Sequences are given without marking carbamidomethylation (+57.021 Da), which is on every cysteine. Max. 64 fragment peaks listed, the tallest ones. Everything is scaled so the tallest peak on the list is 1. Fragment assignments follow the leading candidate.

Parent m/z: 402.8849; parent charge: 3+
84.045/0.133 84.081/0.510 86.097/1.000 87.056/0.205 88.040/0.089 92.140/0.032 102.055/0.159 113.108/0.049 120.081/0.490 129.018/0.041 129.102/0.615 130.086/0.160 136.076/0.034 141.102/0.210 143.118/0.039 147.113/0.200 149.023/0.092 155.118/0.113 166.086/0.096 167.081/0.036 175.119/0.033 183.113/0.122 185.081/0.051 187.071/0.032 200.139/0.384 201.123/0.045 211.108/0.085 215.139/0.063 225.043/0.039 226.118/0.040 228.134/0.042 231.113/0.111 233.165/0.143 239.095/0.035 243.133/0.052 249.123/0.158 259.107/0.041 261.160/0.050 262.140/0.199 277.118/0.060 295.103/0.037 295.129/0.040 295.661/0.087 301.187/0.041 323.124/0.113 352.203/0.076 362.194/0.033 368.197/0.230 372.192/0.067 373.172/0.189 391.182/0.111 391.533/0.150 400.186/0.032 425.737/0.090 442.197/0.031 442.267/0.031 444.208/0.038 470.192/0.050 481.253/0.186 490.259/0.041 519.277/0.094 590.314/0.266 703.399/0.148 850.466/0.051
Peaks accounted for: 147.11 y1 +K; 262.14 y2 +D; 391.18 y3 +E; 519.28 y4 +K; 590.31 y5 +A; 295.66 y5(2+); 703.40 y6 +L; 352.20 y6(2+); 850.47 y7 +F; 425.74 y7(2+); 490.26 y8(2+) +E; 228.13 b2 +NL; 129.10 y1-18; 130.09 y1-17; 373.17 y3-18; 481.25 y8-18(2+); 211.11 b2-17; 87.06 a1; 200.14 a2; 215.14 LE-28 internal; 233.17 FL-28 internal; 243.13 LE internal; 249.12 EF-28 internal; 259.11 EF-18 internal; 261.16 FL internal; 277.12 EF internal; 442.27 LAKE internal; 444.21 AKED internal; 84.05 Imm-E-18; 84.08 Imm-K-17; 86.10 Imm-L/I; 88.04 Imm-D; 102.06 Imm-E; 120.08 Imm-F
Leading candidate: NLEFLAKEDK
Confidence: 99%
PTMs: none | Elemental formula: C54H87N13O18 | Calculated monoisotopic mass: 1205.6292 Da | Bonds covered: 8 of 9 | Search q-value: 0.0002 | Neutral mass: 1205.633 Da | Stretches of unproven order: N1-L2

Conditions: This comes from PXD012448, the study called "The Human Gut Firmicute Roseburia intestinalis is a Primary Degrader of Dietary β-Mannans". Sample species: Roseburia intestinalis L1-82. The sample: strain: L1-82; genome: PRJNA30005; medium: YCFA with 0.5% acetylated galactoglucomannan; time: mid-exponential phase. Proteolytic enzyme: trypsin. Instrument: Q Exactive (fragmentation by HCD).